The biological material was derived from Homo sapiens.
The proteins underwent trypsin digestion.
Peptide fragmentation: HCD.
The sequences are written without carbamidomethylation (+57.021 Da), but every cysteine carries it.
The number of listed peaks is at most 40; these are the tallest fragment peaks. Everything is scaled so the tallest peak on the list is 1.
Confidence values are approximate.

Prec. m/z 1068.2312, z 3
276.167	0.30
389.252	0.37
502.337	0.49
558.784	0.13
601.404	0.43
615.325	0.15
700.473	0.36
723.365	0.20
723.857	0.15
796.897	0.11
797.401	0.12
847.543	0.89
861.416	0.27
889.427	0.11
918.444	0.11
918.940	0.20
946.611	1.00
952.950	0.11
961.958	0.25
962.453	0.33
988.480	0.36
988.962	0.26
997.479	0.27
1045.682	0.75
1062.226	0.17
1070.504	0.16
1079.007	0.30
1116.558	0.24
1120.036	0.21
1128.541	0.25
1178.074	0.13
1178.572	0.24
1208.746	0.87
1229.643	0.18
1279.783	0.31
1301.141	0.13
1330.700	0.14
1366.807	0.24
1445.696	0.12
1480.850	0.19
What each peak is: 276.167 y2 | 389.252 y3 | 502.337 y4 | 601.404 y5 | 700.473 y6 | 847.543 y7 | 946.611 y8 | 1045.682 y9 | 1208.746 y10 | 1279.783 y11 | 1366.807 y12 | 1480.850 y13 | 889.427 b7 | 1116.558 b9 | 558.784 b9(2+) | 1229.643 b10 | 615.325 b10(2+) | 1330.700 b11 | 723.365 b12(2+) | 796.897 b13(2+) | 861.416 b14(2+) | 918.444 b15(2+) | 961.958 b16(2+) | 997.479 b17(2+) | 1079.007 b18(2+) | 1128.541 b19(2+) | 1178.074 b20(2+) | 1301.141 b22(2+) | 952.950 b16-18(2+) | 988.962 b17-17(2+) | 1070.504 b18-17(2+) | 1120.036 b19-17(2+) | 1062.226 precursor-17(3+) | 797.401 b13(2+) iso1 | 918.940 b15(2+) iso1 | 962.453 b16(2+) iso1 | 1178.572 b20(2+) iso1
Potential peptides:
#1 VEFRPMEVQLTDFENSAYVVFVVLLTR with an M+1 precursor (prob. 90%)
Protein match: Glutamate--cysteine ligase catalytic subunit (GCLC, P48506)
Residues: 424-450
Taxon: Homo sapiens
Observed mass: 3201.672 Da (M+1 peak)
Stretches of unproven order: V1-E7, V8-Q9, T26-R27